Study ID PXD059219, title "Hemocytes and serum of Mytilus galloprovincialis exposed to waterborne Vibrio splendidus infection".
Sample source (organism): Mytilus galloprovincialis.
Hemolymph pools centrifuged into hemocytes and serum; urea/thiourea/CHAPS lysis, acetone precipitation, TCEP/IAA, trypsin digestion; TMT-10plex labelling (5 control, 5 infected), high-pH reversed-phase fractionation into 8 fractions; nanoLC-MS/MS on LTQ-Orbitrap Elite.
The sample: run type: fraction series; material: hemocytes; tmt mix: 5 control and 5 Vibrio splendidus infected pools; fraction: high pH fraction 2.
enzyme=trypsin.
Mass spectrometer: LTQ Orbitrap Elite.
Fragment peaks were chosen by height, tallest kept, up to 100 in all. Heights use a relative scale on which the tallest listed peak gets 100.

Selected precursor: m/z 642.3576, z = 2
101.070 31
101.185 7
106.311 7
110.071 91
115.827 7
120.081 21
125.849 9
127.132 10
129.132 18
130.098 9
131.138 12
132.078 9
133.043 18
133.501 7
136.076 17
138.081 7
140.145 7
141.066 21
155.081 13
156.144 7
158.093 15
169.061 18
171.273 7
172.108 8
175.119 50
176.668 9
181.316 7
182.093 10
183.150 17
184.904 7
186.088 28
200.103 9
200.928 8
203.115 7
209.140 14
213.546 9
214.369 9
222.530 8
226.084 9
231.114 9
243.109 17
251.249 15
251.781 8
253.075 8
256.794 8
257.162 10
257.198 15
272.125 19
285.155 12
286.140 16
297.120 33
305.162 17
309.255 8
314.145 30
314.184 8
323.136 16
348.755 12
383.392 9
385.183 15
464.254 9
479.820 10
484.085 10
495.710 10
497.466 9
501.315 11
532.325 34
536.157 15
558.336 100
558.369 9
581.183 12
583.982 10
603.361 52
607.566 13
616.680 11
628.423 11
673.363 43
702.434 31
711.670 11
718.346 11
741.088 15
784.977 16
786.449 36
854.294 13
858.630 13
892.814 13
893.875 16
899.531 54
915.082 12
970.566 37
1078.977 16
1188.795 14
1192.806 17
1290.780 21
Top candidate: ANQALIN[+0.9840]GVAGVR
Probability correct: 0.99
Other contenders: -
PTMs: deamidation on N7
Mass error: +1.0 ppm
Bonds covered: 8 of 12
Measured neutral mass: 1282.701 Da
Ions assigned: 558.336: y(6), 899.531: y(9), 175.119: y(1), 673.363: y(7), 970.566: y(10), 786.449: y(8), 297.120: b(3)-NH3, 101.070: imm Q, 314.145: b(3), 186.088: b(2), 272.125: int(N[+0.9840]GV), 169.061: b(2)-NH3, 286.140: int(IN[+0.9840]G), 385.183: b(4), 158.093: a(2), 285.155: int(GVAG), 501.315: y(5), 257.162: y(2)-NH3, 314.184: y(3)-NH3